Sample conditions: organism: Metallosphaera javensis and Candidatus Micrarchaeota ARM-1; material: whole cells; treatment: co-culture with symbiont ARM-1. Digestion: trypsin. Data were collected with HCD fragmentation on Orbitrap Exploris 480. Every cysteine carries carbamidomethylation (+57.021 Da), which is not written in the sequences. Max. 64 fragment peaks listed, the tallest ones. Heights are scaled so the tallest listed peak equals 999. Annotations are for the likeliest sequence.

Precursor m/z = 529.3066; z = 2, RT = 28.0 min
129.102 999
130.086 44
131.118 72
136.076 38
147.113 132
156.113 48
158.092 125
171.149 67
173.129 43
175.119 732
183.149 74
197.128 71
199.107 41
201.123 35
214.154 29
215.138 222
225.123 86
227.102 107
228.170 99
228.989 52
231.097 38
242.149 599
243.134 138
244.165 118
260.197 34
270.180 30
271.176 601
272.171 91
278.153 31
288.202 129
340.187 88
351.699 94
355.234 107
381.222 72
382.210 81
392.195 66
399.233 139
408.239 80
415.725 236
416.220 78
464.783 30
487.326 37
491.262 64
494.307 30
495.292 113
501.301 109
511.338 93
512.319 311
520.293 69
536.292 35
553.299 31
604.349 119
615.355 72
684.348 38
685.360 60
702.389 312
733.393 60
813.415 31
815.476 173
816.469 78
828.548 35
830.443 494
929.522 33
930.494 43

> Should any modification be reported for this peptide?
No, none.

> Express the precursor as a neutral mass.
From (m/z − 1.00728) × 2 we get 1056.599 Da.

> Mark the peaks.
147.11 (y1 +K); 278.15 (y2 +M); 392.20 (y3 +N); 491.26 (y4 +V); 604.35 (y5 +I); 733.39 (y6 +E); 830.44 (y7 +P); 415.73 (y7²⁺); 929.52 (y8 +V); 228.17 (b2 +KV); 129.10 (y1-H2O); 130.09 (y1-NH3); 813.42 (y7-NH3)

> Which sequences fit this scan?
KVPEIVNMK (prob. 99%)